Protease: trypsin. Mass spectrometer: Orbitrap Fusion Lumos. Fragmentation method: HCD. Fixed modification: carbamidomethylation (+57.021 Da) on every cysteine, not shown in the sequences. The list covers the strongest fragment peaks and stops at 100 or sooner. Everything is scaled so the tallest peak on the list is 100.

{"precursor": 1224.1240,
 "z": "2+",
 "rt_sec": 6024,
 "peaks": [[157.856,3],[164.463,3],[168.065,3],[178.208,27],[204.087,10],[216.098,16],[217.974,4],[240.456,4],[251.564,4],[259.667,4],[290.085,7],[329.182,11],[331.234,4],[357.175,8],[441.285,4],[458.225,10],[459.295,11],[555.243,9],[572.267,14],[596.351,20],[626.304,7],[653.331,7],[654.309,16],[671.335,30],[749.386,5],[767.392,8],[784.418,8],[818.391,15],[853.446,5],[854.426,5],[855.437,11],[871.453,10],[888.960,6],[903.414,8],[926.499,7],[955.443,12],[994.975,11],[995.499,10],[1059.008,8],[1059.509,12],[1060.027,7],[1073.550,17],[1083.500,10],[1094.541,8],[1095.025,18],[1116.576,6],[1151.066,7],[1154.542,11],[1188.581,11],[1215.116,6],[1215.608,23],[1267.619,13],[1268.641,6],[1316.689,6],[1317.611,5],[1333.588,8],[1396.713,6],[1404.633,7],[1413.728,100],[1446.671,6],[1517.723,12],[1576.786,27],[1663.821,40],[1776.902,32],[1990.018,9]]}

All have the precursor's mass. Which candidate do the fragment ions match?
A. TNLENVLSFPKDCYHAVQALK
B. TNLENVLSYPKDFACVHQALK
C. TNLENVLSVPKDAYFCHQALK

Candidate B: TNLENVLSYPKDFACVHQALK. Counting the matched b and y ions gives 21 for A, 27 for B and 22 for C.

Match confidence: secure
Ions assigned:
1413.728: y12
1663.821: y14
1776.902: y15
671.335: b6
1576.786: y13
1215.608: prec-NH3++
596.351: y5
1073.550: y9
216.098: b2
654.309: b6-NH3
572.267: b5
1059.509: b18++ M+1
329.182: b3
994.975: b17++
1188.581: y10
459.295: y4
458.225: b4
995.499: y17++
871.453: b8
1990.018: y17
555.243: b5-NH3
784.418: b7
1094.541: b19++
767.392: b7-NH3
357.175: NLE internal
1059.008: b18++
926.499: y8
653.331: b6-H2O
1151.066: b20++
1060.027: y18++
888.960: y15++
1396.713: y12-NH3
1316.689: y11
1215.116: prec-H2O++
1116.576: y19++
854.426: b8-NH3
853.446: b8-H2O
331.234: y3
441.285: y4-H2O